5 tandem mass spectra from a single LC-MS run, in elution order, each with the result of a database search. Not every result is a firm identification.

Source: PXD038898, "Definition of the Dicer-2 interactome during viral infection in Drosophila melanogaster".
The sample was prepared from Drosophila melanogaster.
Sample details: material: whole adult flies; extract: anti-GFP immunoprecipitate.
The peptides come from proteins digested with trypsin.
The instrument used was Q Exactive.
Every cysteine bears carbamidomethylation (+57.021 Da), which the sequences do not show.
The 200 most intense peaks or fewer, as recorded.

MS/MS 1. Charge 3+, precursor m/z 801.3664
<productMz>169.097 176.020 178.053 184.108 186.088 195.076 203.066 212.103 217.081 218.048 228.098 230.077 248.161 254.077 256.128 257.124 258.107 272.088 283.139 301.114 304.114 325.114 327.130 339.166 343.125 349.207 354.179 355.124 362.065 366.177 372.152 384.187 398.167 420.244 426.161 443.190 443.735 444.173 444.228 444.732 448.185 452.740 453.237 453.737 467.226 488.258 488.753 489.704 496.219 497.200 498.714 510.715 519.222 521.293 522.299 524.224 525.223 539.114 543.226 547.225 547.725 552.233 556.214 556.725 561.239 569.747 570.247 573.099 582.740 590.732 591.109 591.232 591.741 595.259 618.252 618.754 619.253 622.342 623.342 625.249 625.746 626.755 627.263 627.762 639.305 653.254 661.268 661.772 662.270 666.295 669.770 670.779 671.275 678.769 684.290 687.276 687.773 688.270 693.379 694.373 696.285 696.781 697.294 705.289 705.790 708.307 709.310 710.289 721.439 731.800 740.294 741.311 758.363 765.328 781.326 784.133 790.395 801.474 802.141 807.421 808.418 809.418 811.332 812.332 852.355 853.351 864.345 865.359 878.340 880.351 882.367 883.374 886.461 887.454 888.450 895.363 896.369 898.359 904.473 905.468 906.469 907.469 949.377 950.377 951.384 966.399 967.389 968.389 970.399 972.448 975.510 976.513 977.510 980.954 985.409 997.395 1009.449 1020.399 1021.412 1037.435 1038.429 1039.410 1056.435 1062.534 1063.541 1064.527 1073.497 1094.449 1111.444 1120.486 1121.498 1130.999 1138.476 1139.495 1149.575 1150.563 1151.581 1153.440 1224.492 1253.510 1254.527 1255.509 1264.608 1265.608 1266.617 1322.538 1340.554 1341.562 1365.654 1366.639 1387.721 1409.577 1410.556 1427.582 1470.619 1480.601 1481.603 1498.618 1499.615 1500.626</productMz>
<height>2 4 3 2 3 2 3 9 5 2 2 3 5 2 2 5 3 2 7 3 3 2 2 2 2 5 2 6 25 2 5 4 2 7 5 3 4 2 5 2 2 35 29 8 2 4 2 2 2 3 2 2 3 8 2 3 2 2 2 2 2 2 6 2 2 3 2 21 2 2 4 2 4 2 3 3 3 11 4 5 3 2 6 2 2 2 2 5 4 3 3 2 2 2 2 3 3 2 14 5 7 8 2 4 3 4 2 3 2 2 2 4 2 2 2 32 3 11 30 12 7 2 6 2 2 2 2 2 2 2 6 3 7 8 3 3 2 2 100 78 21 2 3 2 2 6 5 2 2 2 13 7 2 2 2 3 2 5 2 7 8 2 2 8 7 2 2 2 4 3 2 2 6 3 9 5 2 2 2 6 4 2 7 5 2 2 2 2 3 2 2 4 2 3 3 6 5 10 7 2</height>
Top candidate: AANN[Deamidated]AAGHGSNATDSSAPNATTATTK
Match probability: 50%
Competing matches: AAN[Deamidated]NAAGHGSNATDSSAPNATTATTK 45%
The peaks do not settle the modification site.
Interpreted peaks for the first candidate: 248.16 [y(2)]; 349.21 [y(3)]; 420.24 [y(4)]; 521.29 [y(5)]; 622.34 [y(6)]; 693.38 [y(7)]; 807.42 [y(8)]; 904.47 [y(9)]; 452.74 [y(9)++]; 975.51 [y(10)]; 488.26 [y(10)++]; 1062.53 [y(11)]; 1149.58 [y(12)]; 1264.61 [y(13)]; 1365.65 [y(14)]; 1073.50 [y(23)++]; 257.12 [b(3)]; 372.15 [b(4)]; 443.19 [b(5)]; 708.31 [b(8)]; 765.33 [b(9)]; 852.36 [b(10)]; 966.40 [b(11)]; 1037.44 [b(12)]; 519.22 [b(12)++]; 1138.48 [b(13)]; 569.75 [b(13)++]; 1253.51 [b(14)]; 627.26 [b(14)++]; 1340.55 [b(15)]; 1427.58 [b(16)]; 1498.62 [b(17)]; 790.40 [y(8)-NH3]; 886.46 [y(9)-H2O]; 887.45 [y(9)-NH3]; 443.74 [y(9)-H2O++]; 444.23 [y(9)-NH3++]; 355.12 [b(4)-NH3]; 426.16 [b(5)-NH3]; 496.22 [b(6)-H2O]; 497.20 [b(6)-NH3]; 949.38 [b(11)-NH3]; 510.72 [b(12)-NH3++]; 1120.49 [b(13)-H2O]; 561.24 [b(13)-NH3++]; 618.25 [b(14)-H2O++]; 1322.54 [b(15)-H2O]; 661.77 [b(15)-H2O++]; 1409.58 [b(16)-H2O]; 1410.56 [b(16)-NH3]; 705.29 [b(16)-H2O++]; 1480.60 [b(17)-H2O]; 882.37 [b(20)-NH3++]; 1009.45 [a(12)]; 1470.62 [a(17)]; 169.10 [internal AP]; 184.11 [internal PN-CO]; 186.09 [internal AN]; 203.07 [internal DS]; 212.10 [internal PN]; 217.08 [internal TD]; 230.08 [internal NN[Deamidated]]; 256.13 [internal SAP]; 258.11 [internal N[Deamidated]AA]; 283.14 [internal APN]; 301.11 [internal ANN[Deamidated]]; 304.11 [internal TDS]; 354.18 [internal APNA]; 384.19 [internal PNAT]; 444.73 [y(9)-NH3++ isotope]; 453.24 [y(9)++ isotope]; 453.74 [y(9)++ 2nd isotope]; 522.30 [y(5) isotope]; 570.25 [b(13)++ isotope]; 618.75 [b(14)-H2O++ isotope]; 619.25 [b(14)-H2O++ 2nd isotope]; 623.34 [y(6) isotope]; 627.76 [b(14)++ isotope]; 662.27 [b(15)-H2O++ isotope]; 705.79 [b(16)-H2O++ isotope]; 709.31 [b(8) isotope]; 808.42 [y(8) isotope]; 809.42 [y(8) 2nd isotope]; 853.35 [b(10) isotope]; 888.45 [y(9)-NH3 isotope]; 950.38 [b(11)-NH3 isotope]; 951.38 [b(11)-NH3 2nd isotope]; 976.51 [y(10) isotope]; 977.51 [y(10) 2nd isotope]; 1063.54 [y(11) isotope]; 1121.50 [b(13)-H2O isotope]; 1265.61 [y(13) isotope]; 1266.62 [y(13) 2nd isotope]; 1341.56 [b(15) isotope]; 1481.60 [b(17)-H2O isotope]; 1499.62 [b(17) isotope]; 1500.63 [b(17) 2nd isotope]

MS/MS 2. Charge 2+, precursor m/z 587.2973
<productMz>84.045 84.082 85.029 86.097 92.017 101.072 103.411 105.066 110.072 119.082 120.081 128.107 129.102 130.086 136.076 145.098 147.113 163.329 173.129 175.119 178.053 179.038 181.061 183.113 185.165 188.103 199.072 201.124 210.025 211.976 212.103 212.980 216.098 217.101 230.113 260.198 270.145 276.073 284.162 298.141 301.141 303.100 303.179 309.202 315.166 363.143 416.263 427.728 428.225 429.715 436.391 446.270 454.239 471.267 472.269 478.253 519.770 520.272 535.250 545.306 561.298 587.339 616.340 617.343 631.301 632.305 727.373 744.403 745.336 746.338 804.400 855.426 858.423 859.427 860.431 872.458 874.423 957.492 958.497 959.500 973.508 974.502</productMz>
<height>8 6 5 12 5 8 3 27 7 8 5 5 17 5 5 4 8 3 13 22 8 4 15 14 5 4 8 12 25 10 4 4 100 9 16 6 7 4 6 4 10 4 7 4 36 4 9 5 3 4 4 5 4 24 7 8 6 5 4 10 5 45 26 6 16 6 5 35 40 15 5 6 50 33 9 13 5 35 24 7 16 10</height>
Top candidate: SQVLNCPAQR with an M+1 precursor
Match probability: 99%
Interpreted peaks: 175.12 [y(1)]; 303.18 [y(2)]; 471.27 [y(4)]; 631.30 [y(5)]; 745.34 [y(6)]; 858.42 [y(7)]; 429.72 [y(7)++]; 957.49 [y(8)]; 216.10 [b(2)]; 315.17 [b(3)]; 454.24 [y(4)-NH3]; 199.07 [b(2)-NH3]; 298.14 [b(3)-NH3]; 188.10 [a(2)]; 84.05 [immonium Q-NH3]; 86.10 [immonium L/I]; 101.07 [immonium Q]; 217.10 [b(2) isotope]; 472.27 [y(4) isotope]; 632.31 [y(5) isotope]; 746.34 [y(6) isotope]; 859.43 [y(7) isotope]; 860.43 [y(7) 2nd isotope]; 958.50 [y(8) isotope]; 959.50 [y(8) 2nd isotope]

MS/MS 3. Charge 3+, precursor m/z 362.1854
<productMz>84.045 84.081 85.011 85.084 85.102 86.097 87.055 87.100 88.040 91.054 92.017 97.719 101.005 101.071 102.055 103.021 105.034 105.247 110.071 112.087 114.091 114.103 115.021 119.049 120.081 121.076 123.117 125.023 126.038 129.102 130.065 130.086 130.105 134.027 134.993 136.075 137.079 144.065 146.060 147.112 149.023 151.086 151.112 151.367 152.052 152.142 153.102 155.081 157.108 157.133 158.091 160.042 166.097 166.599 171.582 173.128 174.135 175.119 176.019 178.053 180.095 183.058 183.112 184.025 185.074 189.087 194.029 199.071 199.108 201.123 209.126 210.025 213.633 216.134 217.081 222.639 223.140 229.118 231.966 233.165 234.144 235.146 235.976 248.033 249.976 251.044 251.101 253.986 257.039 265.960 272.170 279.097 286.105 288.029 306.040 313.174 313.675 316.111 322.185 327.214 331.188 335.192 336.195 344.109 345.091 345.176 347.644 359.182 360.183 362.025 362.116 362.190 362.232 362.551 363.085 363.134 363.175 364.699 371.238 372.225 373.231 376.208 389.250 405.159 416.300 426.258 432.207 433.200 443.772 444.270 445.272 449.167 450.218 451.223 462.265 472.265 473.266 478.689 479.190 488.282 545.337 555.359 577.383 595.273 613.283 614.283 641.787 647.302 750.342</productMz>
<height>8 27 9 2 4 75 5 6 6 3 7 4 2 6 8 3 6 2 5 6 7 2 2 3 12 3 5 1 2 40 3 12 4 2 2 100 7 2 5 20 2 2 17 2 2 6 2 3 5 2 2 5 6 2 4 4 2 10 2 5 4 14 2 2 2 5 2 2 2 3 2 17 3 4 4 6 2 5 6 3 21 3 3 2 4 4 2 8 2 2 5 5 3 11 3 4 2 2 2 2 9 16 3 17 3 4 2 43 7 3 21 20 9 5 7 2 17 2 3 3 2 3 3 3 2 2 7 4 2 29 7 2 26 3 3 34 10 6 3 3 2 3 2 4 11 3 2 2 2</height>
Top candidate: RW[Oxidation]IYDTSK
Match probability: 75%
Interpreted peaks: 147.11 [y(1)]; 234.14 [y(2)]; 335.19 [y(3)]; 450.22 [y(4)]; 613.28 [y(5)]; 359.18 [b(2)]; 180.10 [b(2)++]; 472.27 [b(3)]; 129.10 [y(1)-H2O]; 130.09 [y(1)-NH3]; 216.13 [y(2)-H2O]; 432.21 [y(4)-H2O]; 595.27 [y(5)-H2O]; 171.58 [b(2)-NH3++]; 331.19 [a(2)]; 444.27 [a(3)]; 189.09 [internal TS]; 199.07 [internal DT-H2O]; 217.08 [internal DT]; 251.10 [internal YD-CO]; 279.10 [internal YD]; 84.08 [immonium K-NH3]; 86.10 [immonium L/I]; 88.04 [immonium D]; 112.09 [immonium R-NH3]; 136.08 [immonium Y]; 85.08 [immonium K-NH3 isotope]; 87.10 [immonium L/I isotope]; 130.11 [y(1)-H2O isotope]; 137.08 [immonium Y isotope]; 235.15 [y(2) isotope]; 336.20 [y(3) isotope]; 360.18 [b(2) isotope]; 445.27 [a(3) isotope]; 451.22 [y(4) isotope]; 473.27 [b(3) isotope]; 614.28 [y(5) isotope]

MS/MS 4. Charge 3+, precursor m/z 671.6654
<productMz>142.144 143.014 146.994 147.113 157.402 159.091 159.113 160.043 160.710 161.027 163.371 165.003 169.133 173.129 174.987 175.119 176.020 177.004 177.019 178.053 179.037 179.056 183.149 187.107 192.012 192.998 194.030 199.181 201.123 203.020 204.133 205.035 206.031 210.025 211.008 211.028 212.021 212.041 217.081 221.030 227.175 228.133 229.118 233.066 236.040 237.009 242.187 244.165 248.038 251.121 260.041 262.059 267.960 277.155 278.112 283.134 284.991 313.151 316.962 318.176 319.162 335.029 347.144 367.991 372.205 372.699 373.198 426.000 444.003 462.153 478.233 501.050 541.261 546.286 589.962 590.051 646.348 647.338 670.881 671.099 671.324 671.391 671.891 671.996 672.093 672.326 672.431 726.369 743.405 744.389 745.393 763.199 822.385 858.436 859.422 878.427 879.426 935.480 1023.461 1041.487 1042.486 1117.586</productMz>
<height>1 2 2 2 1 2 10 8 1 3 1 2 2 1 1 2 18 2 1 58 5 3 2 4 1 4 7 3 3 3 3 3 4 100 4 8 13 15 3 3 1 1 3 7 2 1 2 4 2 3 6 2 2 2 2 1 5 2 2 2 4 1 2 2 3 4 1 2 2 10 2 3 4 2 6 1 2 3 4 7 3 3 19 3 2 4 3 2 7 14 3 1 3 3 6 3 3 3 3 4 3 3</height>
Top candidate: LKFATDDSYLDPTNLN[Deamidated]GK
Match probability: 75%
Competing matches: LKFATDDSYLDPTN[Deamidated]LNGK 10%
The peaks do not settle the modification site.
Interpreted peaks for the first candidate: 147.11 [y(1)]; 204.13 [y(2)]; 319.16 [y(3)]; 546.29 [y(5)]; 647.34 [y(6)]; 744.39 [y(7)]; 372.70 [y(7)++]; 859.42 [y(8)]; 242.19 [b(2)]; 878.43 [b(8)]; 1041.49 [b(9)]; 187.11 [y(2)-NH3]; 373.20 [y(7)++ isotope]; 745.39 [y(7) isotope]; 879.43 [b(8) isotope]; 1042.49 [b(9) isotope]

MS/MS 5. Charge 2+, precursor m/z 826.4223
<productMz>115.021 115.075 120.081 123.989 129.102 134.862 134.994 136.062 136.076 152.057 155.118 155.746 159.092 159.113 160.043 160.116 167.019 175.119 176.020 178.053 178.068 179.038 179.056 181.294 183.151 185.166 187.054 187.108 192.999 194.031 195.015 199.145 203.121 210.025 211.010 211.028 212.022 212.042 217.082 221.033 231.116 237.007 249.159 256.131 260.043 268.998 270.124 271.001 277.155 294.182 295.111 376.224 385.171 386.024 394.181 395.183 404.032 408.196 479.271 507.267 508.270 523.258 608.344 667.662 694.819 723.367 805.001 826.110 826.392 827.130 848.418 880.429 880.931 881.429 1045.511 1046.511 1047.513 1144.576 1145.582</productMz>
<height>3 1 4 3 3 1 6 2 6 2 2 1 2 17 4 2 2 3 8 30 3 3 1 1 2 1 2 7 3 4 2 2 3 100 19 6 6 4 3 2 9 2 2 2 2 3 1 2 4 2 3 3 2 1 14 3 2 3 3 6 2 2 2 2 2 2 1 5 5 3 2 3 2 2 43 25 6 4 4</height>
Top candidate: VMYLVPTLVANCDR with an M+1 precursor
Match probability: 50%
Interpreted peaks: 175.12 [y(1)]; 1045.51 [y(9)]; 523.26 [y(9)++]; 1144.58 [y(10)]; 231.12 [b(2)]; 394.18 [b(3)]; 507.27 [b(4)]; 203.12 [a(2)]; 479.27 [a(4)]; 376.22 [internal YLV]; 408.20 [internal MYL]; 136.08 [immonium Y]; 395.18 [b(3) isotope]; 508.27 [b(4) isotope]; 1046.51 [y(9) isotope]; 1047.51 [y(9) 2nd isotope]; 1145.58 [y(10) isotope]